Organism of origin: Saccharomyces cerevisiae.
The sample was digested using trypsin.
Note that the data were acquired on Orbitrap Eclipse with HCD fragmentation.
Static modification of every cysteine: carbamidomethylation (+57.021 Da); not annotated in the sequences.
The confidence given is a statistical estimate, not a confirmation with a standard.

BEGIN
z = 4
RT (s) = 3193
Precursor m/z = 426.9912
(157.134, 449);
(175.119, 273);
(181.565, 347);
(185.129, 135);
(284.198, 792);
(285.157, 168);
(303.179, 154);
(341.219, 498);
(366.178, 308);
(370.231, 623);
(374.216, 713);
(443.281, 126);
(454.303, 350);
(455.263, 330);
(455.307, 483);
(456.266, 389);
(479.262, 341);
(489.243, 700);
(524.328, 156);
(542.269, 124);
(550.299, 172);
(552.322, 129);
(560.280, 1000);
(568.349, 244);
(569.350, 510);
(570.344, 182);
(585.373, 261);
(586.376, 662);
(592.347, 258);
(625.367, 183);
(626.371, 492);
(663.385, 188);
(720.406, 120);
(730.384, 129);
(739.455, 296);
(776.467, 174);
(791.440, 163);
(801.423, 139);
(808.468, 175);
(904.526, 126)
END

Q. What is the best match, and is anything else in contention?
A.
1. ALVEHIIQAK[Acetyl]ADAQR (confident, 99%)

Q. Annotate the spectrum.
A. {"157.13": "a2+", "175.12": "y1+", "185.13": "b2+", "284.20": "b3+", "303.18": "y2+", "366.18": "int(VEH)", "374.22": "y3+", "479.26": "int(LVEH)", "489.24": "y4+", "542.27": "y5-H2O+", "550.30": "b5+", "560.28": "y5+", "663.39": "b6+", "730.38": "y6+", "776.47": "b7+", "801.42": "y7+", "904.53": "b8+"}

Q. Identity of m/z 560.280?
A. At m/z 560.280: y5+, corresponding to the last 5 residues (ADAQR), charge 1+.